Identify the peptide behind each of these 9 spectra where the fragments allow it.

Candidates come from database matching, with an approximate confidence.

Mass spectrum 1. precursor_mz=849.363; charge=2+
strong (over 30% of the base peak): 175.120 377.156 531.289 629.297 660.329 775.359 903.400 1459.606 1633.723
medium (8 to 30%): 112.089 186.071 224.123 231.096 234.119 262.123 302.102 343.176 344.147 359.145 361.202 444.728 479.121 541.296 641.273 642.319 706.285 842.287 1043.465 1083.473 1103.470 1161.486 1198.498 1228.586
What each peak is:
| m/z | ion |
|---|---|
| 175.12 | y1 |
| 531.29 | y5 |
| 660.33 | y6 |
| 775.36 | y7 |
| 262.12 | b2 |
| 343.18 | y3-H2O |
| 642.32 | y6-H2O |
| 1043.47 | y9-NH3 |
| 1459.61 | b13-CH4SO |
| 234.12 | a2 |
Candidate: NFDNM(+15.99)REDEGLADR [high, 90%]

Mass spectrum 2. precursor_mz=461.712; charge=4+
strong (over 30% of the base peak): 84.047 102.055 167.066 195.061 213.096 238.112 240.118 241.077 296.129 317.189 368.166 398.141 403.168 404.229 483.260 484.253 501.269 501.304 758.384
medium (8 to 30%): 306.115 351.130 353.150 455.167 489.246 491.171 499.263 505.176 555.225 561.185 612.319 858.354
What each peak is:
| m/z | ion |
|---|---|
| 317.19 | y3 |
| 404.23 | y4 |
| 501.27 | y5 |
| 758.38 | y7 |
| 483.26 | y5-H2O |
| 484.25 | y5-NH3 |
| 612.32 | y6-H2O |
| 398.14 | b3-NH3 |
| 455.17 | b4-NH3 |
| 102.06 | Imm-E |
Candidate: NNWGQTEQQQEPSAAR [high, 90%]

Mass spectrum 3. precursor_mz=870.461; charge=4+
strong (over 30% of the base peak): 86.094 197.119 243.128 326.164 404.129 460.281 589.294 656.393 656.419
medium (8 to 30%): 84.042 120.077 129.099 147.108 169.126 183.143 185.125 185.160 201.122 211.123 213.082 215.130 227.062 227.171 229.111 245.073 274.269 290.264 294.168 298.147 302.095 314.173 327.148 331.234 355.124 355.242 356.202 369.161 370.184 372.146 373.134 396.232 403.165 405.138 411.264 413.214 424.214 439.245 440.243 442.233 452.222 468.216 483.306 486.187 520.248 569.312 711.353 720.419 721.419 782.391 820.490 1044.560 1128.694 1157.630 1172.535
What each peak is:
| m/z | ion |
|---|---|
| 331.23 | y3 |
| 460.28 | y4 |
| 656.39 | y6 |
| 1044.56 | y9 |
| 1157.63 | y10 |
| 302.10 | b3 |
| 373.13 | b4 |
| 201.12 | y2-NH3 |
| 355.12 | b4-H2O |
| 86.09 | Imm-L/I |
Candidate: GDEAGDQLLSDALALEAAGAQLLVLEC(+57.02)VPVELAK [low, 60%]; alternatively other [low, 40%]

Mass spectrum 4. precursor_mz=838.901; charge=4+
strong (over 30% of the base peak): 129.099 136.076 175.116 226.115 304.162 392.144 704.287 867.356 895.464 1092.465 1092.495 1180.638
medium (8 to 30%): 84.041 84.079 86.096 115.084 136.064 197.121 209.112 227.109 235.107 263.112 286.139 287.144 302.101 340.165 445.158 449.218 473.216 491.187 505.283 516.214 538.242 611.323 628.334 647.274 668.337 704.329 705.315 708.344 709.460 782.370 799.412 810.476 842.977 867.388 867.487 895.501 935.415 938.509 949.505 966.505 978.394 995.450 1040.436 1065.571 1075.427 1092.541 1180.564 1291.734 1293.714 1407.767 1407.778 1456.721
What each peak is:
| m/z | ion |
|---|---|
| 175.12 | y1 |
| 304.16 | y2 |
| 647.27 | y5 |
| 704.29 | y6 |
| 867.36 | y7 |
| 1092.47 | y9 |
| 505.28 | b9++ |
| 1407.77 | b13 |
| 516.21 | y4-NH3 |
| 978.39 | y8-NH3 |
| 1075.43 | y9-NH3 |
| 286.14 | int. AVD |
| 392.14 | int. DFE |
| 84.08 | Imm-K-NH3 |
| 86.10 | Imm-L/I |
| 136.08 | Imm-Y |
Candidate: VKPIRDENGLAVDFEIDGEYPQYGNNDER [high, 90%]

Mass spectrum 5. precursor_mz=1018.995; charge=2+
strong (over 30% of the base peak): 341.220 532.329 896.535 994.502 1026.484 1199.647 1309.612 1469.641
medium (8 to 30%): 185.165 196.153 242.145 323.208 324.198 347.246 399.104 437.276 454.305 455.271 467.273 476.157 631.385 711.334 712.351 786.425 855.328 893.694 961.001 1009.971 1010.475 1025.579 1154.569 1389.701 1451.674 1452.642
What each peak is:
| m/z | ion |
|---|---|
| 631.39 | y6 |
| 994.50 | y9 |
| 1309.61 | y12 |
| 1469.64 | y13 |
| 341.22 | b3 |
| 454.31 | b4 |
| 323.21 | b3-H2O |
| 437.28 | b4-NH3 |
| 1010.48 | parent-NH3++ |
Candidate: QIVLNC(+57.02)GEEPS(+79.97)VVANTVK [low, 60%]; alternatively QIVLNC(+57.02)GEEPSVVANT(+79.97)VK [very low, 30%]

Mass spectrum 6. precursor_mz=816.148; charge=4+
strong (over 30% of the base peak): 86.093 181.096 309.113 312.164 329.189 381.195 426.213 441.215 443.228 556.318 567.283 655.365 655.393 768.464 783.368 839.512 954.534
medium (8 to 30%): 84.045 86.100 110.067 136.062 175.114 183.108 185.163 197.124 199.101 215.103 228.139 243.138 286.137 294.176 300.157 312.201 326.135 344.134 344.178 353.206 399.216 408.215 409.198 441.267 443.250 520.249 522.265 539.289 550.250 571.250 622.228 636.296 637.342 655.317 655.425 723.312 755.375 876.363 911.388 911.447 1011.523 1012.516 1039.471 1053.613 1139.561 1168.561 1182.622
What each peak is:
| m/z | ion |
|---|---|
| 329.19 | y3 |
| 443.23 | y4 |
| 556.32 | y5 |
| 655.39 | y6 |
| 768.46 | y7 |
| 839.51 | y8 |
| 954.53 | y9 |
| 1053.61 | y10 |
| 381.20 | b3 |
| 567.28 | b4 |
| 783.37 | b6 |
| 1039.47 | b8 |
| 520.25 | b8++ |
| 312.16 | y3-NH3 |
| 426.21 | y4-NH3 |
| 539.29 | y5-NH3 |
| 550.25 | b4-NH3 |
| 636.30 | b5-H2O |
| 876.36 | b15-NH3++ |
| 353.21 | a3 |
| 215.10 | int. VD |
| 286.14 | int. SPT |
| 300.16 | int. DAL |
| 443.25 | int. TLEV |
| 84.05 | Imm-E-H2O |
Candidate: RSHWSEQQQNNDNGSPTLEVDALVLNPGR [high, 90%]

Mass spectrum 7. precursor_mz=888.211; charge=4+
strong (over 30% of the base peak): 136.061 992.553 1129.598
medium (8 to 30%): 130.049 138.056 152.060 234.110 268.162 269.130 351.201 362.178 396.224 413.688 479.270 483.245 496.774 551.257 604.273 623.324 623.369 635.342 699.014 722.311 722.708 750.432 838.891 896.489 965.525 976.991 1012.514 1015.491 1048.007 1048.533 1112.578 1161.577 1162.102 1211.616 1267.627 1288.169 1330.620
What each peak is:
| m/z | ion |
|---|---|
| 234.11 | y2 |
| 1129.60 | y11 |
| 623.32 | b5 |
| 992.55 | b8 |
| 496.77 | b8++ |
| 976.99 | b16++ |
| 1012.51 | b17++ |
| 1048.01 | b18++ |
| 699.01 | b18+++ |
| 1161.58 | b20++ |
| 1288.17 | b23++ |
| 130.05 | y1-NH3 |
| 1015.49 | y10-NH3 |
| 1112.58 | y11-NH3 |
| 1211.62 | y12-NH3 |
Candidate: RLHSEQLQFEQAQTQQAAVQVPGIQTLGTQSQ [high, 90%]

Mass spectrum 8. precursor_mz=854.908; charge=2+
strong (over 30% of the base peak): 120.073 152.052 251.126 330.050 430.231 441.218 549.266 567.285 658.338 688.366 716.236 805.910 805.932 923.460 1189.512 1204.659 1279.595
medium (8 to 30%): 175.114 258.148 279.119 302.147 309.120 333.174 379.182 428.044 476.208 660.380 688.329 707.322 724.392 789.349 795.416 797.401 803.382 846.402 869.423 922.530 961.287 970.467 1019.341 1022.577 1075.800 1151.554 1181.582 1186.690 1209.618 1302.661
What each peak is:
| m/z | ion |
|---|---|
| 333.17 | y3 |
| 430.23 | y4 |
| 567.29 | y5 |
| 923.46 | y8 |
| 1189.51 | y10 |
| 279.12 | b2 |
| 258.15 | y2-H2O |
| 707.32 | y12-NH3++ |
| 1181.58 | b10-H3PO4 |
| 251.13 | a2 |
| 379.18 | a3 |
| 805.91 | parent-H3PO4++ |
Candidate: MFQLS(+79.97)VQDIHPGEK [high, 90%]

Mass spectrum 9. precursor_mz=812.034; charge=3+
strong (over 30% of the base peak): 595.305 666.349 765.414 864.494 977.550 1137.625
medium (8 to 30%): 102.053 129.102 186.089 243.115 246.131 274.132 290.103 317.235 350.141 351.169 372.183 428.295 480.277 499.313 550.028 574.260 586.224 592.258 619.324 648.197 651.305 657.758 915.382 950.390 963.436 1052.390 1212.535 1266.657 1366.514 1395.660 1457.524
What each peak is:
| m/z | ion |
|---|---|
| 480.28 | y4 |
| 595.31 | y5 |
| 666.35 | y6 |
| 765.41 | y7 |
| 864.49 | y8 |
| 977.55 | y9 |
| 1266.66 | y11 |
| 1395.66 | y12 |
| 186.09 | b2 |
| 1457.52 | b14 |
| 129.10 | y1-H2O |
| 574.26 | b6-H2O |
Candidate: NAGYSVDGGM(+15.99)AEEC(+57.02)IVVADYAVK [high, 90%]

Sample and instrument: This sample is of Escherichia coli origin. The digesting enzyme was trypsin. MS/MS acquired on TripleTOF 5600.